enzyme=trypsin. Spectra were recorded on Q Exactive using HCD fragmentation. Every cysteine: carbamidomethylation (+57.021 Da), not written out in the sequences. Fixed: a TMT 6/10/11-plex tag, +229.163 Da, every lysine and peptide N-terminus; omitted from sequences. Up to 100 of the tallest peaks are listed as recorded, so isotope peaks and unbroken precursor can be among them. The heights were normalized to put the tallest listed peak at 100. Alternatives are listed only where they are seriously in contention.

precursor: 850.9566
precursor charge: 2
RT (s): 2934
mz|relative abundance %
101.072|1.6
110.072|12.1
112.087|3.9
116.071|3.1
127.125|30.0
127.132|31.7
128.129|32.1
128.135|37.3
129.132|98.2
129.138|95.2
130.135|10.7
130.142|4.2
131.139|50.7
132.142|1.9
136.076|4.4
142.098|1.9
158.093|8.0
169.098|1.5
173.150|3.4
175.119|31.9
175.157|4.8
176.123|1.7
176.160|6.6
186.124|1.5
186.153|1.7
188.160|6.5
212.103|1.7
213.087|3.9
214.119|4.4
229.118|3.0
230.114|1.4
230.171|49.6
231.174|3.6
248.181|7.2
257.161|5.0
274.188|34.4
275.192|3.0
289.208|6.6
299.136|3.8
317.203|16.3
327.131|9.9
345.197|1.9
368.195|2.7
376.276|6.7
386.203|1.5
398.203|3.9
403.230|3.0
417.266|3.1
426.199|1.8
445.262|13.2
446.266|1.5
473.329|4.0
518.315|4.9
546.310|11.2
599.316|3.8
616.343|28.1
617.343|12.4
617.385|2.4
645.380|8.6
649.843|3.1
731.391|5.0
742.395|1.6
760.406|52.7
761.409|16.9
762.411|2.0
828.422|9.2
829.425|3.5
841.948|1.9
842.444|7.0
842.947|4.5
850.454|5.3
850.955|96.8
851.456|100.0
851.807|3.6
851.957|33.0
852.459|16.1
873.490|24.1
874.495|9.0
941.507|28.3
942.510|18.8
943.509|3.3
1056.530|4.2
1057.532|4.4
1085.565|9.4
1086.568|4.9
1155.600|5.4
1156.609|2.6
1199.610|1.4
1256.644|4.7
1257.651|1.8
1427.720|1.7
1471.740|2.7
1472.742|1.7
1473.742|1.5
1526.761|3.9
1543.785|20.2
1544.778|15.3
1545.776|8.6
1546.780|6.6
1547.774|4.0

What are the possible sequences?
SQTVDLPDNVEVR [99%]

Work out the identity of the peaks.
101.07 immonium Q, 112.09 immonium R-NH3, 127.13 reporter, 127.13 reporter, 128.13 reporter, 128.14 reporter, 129.13 reporter, 129.14 reporter, 130.14 reporter, 130.14 reporter, 131.14 reporter, 132.14 reporter isotope, 158.09 y1-NH3, 175.12 y1, 176.12 y1 isotope, 186.12 internal NV-CO, 212.10 internal QT-H2O, 213.09 internal PD, 214.12 internal NV, 229.12 internal DL, 230.11 internal QT, 230.17 intact tag, 231.17 intact tag isotope, 257.16 y2-NH3, 274.19 y2, 275.19 y2 isotope, 289.21 a1, 317.20 b1, 327.13 internal PDN, 386.20 y3-NH3, 403.23 y3, 417.27 a2, 426.20 internal PDNV, 445.26 b2, 446.27 b2 isotope, 518.32 a3, 546.31 b3, 599.32 y5-NH3, 616.34 y5, 617.34 y5 isotope, 617.39 a4, 645.38 b4, 742.40 b5-H2O, 760.41 b5, 761.41 b5 isotope, 762.41 b5 2nd isotope, 828.42 y7, 829.43 y7 isotope, 841.95 precursor-H2O++, 842.44 precursor-NH3++, 842.95 precursor-NH3++ isotope, 850.96 precursor++, 851.46 precursor++ isotope, 851.96 precursor++ 2nd isotope, 852.46 precursor++ 3rd isotope, 873.49 b6, 874.50 b6 isotope, 941.51 y8, 942.51 y8 isotope, 943.51 y8 2nd isotope, 1056.53 y9, 1057.53 y9 isotope, 1085.57 b8, 1086.57 b8 isotope, 1155.60 y10, 1156.61 y10 isotope, 1199.61 b9, 1256.64 y11, 1257.65 y11 isotope, 1427.72 b11